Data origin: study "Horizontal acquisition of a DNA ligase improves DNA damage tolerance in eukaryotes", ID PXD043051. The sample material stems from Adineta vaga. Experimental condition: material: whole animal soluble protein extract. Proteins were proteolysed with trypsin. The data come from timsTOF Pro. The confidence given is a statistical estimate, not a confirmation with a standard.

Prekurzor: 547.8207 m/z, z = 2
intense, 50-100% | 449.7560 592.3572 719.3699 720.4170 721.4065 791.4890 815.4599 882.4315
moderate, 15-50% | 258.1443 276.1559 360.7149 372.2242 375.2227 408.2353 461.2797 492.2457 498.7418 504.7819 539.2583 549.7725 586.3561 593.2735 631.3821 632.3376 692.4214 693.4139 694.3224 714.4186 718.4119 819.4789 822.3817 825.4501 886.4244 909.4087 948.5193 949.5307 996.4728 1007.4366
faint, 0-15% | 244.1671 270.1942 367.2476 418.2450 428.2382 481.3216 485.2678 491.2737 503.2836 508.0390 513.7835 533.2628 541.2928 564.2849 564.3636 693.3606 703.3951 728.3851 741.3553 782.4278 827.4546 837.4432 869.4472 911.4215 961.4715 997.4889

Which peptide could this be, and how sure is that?
RLPPQQVEK
Reliability: 0.99

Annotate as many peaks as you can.
y2-18 258.1443
b2 270.1942
y2 276.1559
b6^2 360.7149
b3 367.2476
y3 375.2227
y4-18 485.2678
y4 503.2836
a5 564.3636
b5 592.3572
a6 692.4214
b6-17 703.3951
b6 720.4170
y6 728.3851
a7 791.4890
b7 819.4789
y7 825.4501
b8 948.5193
b8 iso1 949.5307

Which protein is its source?
F-actin-capping protein subunit beta (XAT740_LOCUS20140, A0A814RLR3, Adineta ricciae), residues 230 to 238 (other genes whose proteins hold it: 15).